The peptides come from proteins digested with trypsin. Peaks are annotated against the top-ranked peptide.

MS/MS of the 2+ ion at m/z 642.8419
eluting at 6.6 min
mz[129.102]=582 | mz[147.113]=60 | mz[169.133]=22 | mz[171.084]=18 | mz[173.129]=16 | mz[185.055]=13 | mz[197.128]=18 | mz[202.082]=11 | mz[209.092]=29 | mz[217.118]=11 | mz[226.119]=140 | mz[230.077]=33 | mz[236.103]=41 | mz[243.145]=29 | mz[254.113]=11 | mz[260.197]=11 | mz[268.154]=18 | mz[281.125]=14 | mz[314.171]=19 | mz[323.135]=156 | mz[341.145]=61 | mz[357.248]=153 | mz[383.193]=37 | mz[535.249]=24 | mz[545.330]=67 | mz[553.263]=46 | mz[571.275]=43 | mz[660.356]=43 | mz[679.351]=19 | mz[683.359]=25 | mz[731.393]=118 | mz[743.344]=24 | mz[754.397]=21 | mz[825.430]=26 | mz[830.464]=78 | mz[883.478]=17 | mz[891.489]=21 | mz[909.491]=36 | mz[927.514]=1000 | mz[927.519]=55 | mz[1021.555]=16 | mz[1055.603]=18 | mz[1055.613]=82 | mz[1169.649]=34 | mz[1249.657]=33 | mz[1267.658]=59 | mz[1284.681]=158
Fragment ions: 147.113 y(1) +K | 260.197 y(2) +L | 357.248 y(3) +P | 545.330 y(5) +ST | 660.356 y(6) +D | 731.393 y(7) +A | 830.464 y(8) +V | 927.514 y(9) +P | 1055.613 y(10) +K | 1169.649 y(11) +N | 230.077 b(2) +DN | 129.102 y(1)-H2O | 909.491 y(9)-H2O | 341.145 b(3)-NH3 | 202.082 a(2) | 1284.681 precursor | 169.133 int(PV-CO) | 197.128 int(PV) | 243.145 int(NK) | 383.193 int(PVAD) | 571.275 int(PVADST)
Peptide: DNKPVADSTPLK (0.99)
Modifications: none
Calculated mass: 1283.6721 Da
Mass error: -2.2 ppm
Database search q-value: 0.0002